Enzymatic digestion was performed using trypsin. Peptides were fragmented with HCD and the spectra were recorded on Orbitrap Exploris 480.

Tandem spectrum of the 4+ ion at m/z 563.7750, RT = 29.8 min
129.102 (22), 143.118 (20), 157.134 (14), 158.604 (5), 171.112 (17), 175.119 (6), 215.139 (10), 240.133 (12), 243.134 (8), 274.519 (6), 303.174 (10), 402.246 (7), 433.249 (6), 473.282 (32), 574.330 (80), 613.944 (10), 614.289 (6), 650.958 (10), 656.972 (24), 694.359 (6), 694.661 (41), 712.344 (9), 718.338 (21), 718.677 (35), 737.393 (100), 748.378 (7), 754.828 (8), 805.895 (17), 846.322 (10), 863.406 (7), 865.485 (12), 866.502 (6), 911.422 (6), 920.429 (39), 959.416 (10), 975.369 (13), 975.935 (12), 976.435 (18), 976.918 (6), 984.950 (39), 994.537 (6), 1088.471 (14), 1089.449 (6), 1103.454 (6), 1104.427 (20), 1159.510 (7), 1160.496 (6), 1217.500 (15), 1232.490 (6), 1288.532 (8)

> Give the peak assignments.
{"175.119": "y(1)", "303.174": "y(2)", "402.246": "y(3)", "473.282": "y(4)", "574.330": "y(5)", "737.393": "y(6)", "865.485": "y(7)", "433.249": "y(7)++", "994.537": "y(8)", "748.378": "y(12)++", "805.895": "y(13)++", "863.406": "y(14)++", "920.429": "y(15)++", "613.944": "y(15)+++", "984.950": "y(16)++", "656.972": "y(16)+++", "694.661": "y(17)+++", "718.338": "y(18)+++", "171.112": "b(2)", "911.422": "y(15)-H2O++", "975.935": "y(16)-H2O++", "976.435": "y(16)-NH3++", "143.118": "a(2)", "215.139": "int LE-CO", "243.134": "int LE", "718.677": "y(18)+++ isotope"}

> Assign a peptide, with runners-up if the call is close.
VALENDDRSEEEKYTAVQR
Reliability: very strong, 99%

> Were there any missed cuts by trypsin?
Missed cleavage count: 2; located after R8 and K13.